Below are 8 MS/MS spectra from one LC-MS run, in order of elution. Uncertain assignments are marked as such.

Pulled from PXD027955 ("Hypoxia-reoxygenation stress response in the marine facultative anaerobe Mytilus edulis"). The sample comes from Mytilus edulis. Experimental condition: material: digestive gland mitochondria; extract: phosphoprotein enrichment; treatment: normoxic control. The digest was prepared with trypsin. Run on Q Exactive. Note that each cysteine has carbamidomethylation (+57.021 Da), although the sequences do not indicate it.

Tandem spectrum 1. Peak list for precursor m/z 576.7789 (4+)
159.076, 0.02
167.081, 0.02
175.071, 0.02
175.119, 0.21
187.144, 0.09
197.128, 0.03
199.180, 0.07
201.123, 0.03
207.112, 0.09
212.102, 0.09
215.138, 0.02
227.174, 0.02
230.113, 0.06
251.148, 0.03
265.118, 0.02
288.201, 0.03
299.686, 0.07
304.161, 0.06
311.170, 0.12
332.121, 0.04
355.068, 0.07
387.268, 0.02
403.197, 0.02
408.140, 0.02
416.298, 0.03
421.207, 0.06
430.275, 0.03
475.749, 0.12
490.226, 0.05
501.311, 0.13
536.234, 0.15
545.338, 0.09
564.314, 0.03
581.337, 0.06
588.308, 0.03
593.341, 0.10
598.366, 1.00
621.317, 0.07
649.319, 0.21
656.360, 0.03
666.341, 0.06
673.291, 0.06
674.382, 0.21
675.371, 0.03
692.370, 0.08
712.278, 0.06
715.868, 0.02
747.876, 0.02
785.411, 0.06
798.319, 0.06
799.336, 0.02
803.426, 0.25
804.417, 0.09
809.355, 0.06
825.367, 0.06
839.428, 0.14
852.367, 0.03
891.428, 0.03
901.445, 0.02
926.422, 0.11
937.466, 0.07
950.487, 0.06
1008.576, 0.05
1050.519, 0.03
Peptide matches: {"KYEDICPSTHNM[+15.9949]NVPNVIR picked at isotope +1": "98%"}
Explained intensity: 46% | Taxon: Mytilus edulis
Peak identities: y1 = 175.12; y2 = 288.20; y3 = 387.27; y4 = 501.31; y5 = 598.37; y5^2 = 299.69; y13^2 = 747.88; b3 = 421.21; b4 = 536.23; b5 = 649.32; b6 = 809.36; b11^2 = 673.29; y5-17 = 581.34; b3-18 = 403.20; int(VP) = 197.13; int(PN) = 212.10; int(NVP) = 311.17; int(YED) = 408.14

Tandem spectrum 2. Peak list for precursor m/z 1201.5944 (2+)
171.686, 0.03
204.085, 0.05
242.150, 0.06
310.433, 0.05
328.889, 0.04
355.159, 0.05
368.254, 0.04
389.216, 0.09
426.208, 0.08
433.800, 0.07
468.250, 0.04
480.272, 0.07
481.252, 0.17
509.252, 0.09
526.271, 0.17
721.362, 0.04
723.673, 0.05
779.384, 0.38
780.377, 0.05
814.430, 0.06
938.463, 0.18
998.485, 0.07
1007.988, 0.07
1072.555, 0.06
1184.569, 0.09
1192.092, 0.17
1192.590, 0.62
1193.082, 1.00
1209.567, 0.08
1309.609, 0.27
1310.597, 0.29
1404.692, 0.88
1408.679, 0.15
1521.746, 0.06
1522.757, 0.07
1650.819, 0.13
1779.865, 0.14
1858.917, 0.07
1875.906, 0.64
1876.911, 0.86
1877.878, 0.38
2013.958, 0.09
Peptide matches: {"QLFHPEQLVTGKEDAANNYAR picked at isotope +1": "65%", "QLFHPEQ[+0.9840]LVTGKEDAANNYAR": "20%"}
Peak identities (best match): y7 = 779.38; y12 = 1309.61; y13 = 1408.68; y14 = 1521.75; y17 = 1875.91; y17^2 = 938.46; b2 = 242.15; b3 = 389.22; b4 = 526.27; y17-17 = 1858.92; y18-17^2 = 998.49; b4-17 = 509.25; precursor-18^2 = 1192.09; precursor-17^2 = 1192.59; int(PEQ) = 355.16; precursor-17^2 isotope = 1193.08; y14 isotope = 1522.76; y17 isotope = 1876.91

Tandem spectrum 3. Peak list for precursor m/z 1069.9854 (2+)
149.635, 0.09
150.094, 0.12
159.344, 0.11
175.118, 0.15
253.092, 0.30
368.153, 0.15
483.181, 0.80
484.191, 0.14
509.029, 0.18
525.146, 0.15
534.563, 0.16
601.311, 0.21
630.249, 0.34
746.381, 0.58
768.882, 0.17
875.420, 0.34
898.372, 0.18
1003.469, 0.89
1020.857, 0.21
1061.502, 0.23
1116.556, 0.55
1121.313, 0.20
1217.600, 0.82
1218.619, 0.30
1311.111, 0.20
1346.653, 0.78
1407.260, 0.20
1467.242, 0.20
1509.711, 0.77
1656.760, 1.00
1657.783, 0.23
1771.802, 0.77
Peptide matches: unknown

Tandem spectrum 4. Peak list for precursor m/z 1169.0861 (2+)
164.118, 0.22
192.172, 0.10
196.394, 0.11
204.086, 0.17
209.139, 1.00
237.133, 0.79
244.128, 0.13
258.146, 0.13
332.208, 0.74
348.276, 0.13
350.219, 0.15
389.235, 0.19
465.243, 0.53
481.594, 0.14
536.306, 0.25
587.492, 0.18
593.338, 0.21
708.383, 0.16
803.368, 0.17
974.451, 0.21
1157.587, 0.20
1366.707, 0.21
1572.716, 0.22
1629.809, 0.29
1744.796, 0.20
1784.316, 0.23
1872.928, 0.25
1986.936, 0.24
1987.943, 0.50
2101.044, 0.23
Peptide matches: {"HVLDKDDFTEEELKTFIEK picked at isotope +1": "90%"}
Explained intensity: 64% | Taxon: Mytilus edulis
Peak identities: y3 = 389.24; y4 = 536.31; y11 = 1366.71; y16 = 1986.94; b2 = 237.13; b3 = 350.22; b4 = 465.24; b5 = 593.34; b16^2 = 974.45; y2-18 = 258.15; b3-18 = 332.21; a2 = 209.14; int(DK) = 244.13; y16 isotope = 1987.94

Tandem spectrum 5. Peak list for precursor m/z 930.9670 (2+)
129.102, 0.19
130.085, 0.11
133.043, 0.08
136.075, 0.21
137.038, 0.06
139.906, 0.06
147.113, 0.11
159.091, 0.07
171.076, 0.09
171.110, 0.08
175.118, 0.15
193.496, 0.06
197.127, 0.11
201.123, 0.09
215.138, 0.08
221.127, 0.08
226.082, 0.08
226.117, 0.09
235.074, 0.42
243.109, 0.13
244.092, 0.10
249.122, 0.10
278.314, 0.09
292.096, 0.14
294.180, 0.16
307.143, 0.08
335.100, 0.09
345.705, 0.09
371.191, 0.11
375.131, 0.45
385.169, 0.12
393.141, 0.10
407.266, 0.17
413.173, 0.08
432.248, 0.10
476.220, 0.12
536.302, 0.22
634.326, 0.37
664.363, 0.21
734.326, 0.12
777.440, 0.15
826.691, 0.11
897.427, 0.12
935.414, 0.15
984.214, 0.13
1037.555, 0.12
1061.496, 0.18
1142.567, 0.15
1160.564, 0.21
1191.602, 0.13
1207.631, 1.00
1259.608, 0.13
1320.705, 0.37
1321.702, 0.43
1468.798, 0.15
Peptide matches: {"M[+15.9949]SGTFIGNSTAIQELFK picked at isotope +1": "99%"}
Explained intensity: 53%
Peak identities: y1 = 147.11; y2 = 294.18; y3 = 407.27; y4 = 536.30; y5 = 664.36; y6 = 777.44; y11 = 1207.63; y12 = 1320.71; b2 = 235.07; b3 = 292.10; b4 = 393.14; y1-18 = 129.10; y1-17 = 130.09; b2-64 = 171.08; b4-18 = 375.13; int(IG) = 171.11; int(TF-28) = 221.13; int(TF) = 249.12; int(IQE) = 371.19; y12 isotope = 1321.70

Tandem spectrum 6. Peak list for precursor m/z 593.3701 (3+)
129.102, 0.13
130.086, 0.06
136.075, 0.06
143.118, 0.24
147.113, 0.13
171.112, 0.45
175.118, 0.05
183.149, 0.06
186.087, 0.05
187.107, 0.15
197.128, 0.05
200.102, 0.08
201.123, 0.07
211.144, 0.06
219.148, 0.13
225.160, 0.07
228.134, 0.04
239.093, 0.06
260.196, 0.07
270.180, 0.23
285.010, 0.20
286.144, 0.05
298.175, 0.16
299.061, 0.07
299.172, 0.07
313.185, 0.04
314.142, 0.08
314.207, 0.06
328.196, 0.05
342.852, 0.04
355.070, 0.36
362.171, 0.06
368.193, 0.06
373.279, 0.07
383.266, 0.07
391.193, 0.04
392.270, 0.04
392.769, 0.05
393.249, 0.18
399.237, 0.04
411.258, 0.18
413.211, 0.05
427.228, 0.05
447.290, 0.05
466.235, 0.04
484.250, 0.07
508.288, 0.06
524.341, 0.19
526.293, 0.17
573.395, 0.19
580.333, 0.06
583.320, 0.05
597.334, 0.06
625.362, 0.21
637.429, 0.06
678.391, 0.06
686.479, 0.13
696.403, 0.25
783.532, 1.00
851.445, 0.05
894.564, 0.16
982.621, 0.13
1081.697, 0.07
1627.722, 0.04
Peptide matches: {"VAVLGAGGAVAQPLSLLLK picked at isotope +1": "99%"}
Explained intensity: 66%
Peak identities: y1 = 147.11; y2 = 260.20; y3 = 373.28; y5 = 573.40; y6 = 686.48; y7 = 783.53; y7^2 = 392.27; y9 = 982.62; y10 = 1081.70; b2 = 171.11; b3 = 270.18; b4 = 383.27; b8 = 625.36; b9 = 696.40; y1-18 = 129.10; y1-17 = 130.09; y8-17 = 894.56; y8-18^2 = 447.29; b9-18 = 678.39; a2 = 143.12; int(PL-28) = 183.15; int(GAG) = 186.09; int(AQ) = 200.10; int(LS) = 201.12; int(PL) = 211.14; int(GAV) = 228.13; int(PLS) = 298.18; int(VAQ) = 299.17; int(LSL) = 314.21; int(PLSL) = 411.26; int(PLSLL) = 524.34; int(PLSLLL) = 637.43; y7^2 isotope = 392.77

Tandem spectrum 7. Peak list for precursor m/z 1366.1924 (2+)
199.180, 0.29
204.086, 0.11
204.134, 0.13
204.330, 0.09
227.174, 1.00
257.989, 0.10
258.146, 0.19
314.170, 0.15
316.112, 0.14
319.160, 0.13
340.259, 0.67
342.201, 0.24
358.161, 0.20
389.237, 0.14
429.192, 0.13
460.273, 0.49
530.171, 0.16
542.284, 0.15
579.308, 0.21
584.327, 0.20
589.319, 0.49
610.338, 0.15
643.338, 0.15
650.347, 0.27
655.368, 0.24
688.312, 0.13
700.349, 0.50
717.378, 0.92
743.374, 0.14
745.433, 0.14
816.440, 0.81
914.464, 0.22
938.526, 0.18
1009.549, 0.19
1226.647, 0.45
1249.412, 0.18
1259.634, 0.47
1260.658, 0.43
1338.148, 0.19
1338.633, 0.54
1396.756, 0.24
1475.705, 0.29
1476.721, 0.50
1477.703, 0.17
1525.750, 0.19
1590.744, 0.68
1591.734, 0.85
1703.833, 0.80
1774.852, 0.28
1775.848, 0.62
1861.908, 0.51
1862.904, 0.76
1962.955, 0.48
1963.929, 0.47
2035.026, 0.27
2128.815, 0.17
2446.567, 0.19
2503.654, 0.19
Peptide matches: {"ILLLDEATSALDSESENIVQEALEK picked at isotope +1": "85%"}
Explained intensity: 64%
Peak identities: y3 = 389.24; y4 = 460.27; y5 = 589.32; y6 = 717.38; y7 = 816.44; y11 = 1259.63; y13 = 1475.71; y14 = 1590.74; y15 = 1703.83; y16 = 1774.85; y17 = 1861.91; y18 = 1962.96; b2 = 227.17; b3 = 340.26; y2-18 = 258.15; y6-17 = 700.35; b9-18 = 938.53; b10-18 = 1009.55; a2 = 199.18; int(EAL) = 314.17; int(DEA) = 316.11; int(LLD) = 342.20; int(LDE) = 358.16; y14 isotope = 1591.73; y16 isotope = 1775.85; y17 isotope = 1862.90

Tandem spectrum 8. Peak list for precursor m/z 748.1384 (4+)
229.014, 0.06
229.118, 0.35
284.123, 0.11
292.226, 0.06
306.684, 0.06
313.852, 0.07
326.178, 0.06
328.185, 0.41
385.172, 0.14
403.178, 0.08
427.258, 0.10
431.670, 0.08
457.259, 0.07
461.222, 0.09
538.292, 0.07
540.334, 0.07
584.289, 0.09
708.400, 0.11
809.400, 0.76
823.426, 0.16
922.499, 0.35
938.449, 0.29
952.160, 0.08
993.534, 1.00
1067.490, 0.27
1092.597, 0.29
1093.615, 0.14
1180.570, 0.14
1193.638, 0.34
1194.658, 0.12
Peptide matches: {"DLVVLLYETSLLASGFSLEEPQSHANR picked at isotope +1": "90%"}
Explained intensity: 41% | Taxon: Mytilus edulis
Peak identities: y5 = 584.29; y7 = 809.40; y8 = 938.45; y9 = 1067.49; y10 = 1180.57; b2 = 229.12; b3 = 328.19; b4 = 427.26; b5 = 540.33